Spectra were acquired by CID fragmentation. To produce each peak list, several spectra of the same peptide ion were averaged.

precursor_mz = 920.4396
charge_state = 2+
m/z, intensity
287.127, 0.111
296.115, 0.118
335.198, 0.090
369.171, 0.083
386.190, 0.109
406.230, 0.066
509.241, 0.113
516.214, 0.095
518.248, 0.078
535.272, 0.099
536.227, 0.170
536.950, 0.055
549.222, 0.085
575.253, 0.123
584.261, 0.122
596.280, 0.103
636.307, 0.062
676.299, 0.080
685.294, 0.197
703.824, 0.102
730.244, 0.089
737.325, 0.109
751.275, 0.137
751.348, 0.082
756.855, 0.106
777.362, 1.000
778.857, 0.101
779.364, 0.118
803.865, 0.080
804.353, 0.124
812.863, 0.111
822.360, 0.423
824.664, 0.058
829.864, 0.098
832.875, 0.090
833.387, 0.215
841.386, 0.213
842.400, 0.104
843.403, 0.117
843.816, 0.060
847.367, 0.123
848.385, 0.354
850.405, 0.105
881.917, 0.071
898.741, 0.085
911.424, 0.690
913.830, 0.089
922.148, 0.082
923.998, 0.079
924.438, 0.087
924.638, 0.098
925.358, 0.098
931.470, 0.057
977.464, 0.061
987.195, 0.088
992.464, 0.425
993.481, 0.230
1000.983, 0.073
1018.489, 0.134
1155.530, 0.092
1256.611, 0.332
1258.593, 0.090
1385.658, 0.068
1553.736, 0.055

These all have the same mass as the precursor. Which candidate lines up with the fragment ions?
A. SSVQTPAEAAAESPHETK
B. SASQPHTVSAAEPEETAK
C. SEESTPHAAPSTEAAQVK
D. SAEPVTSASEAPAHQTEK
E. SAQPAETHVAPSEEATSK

E, namely SAQPAETHVAPSEEATSK. In terms of matched b and y ions, the counts are 2 for A, 2 for B, 1 for C, 2 for D and 19 for E.

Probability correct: 0.99
Ions assigned:
ion	m/z
y3	335.20
y4	406.23
y5	535.27
y7	751.35
y8	848.39
y10	1018.49
y11	1155.53
y12	1256.61
y13	1385.66
y15	1553.74
y15^2	777.36
y16^2	841.39
b3	287.13
b6	584.26
b7	685.29
b8	822.36
b10	992.46
b16^2	803.87
b17^2	847.37
y5-17	518.25
y16-17^2	832.88
b8-18	804.35
prec-18^2	911.42
b10 M+1	993.48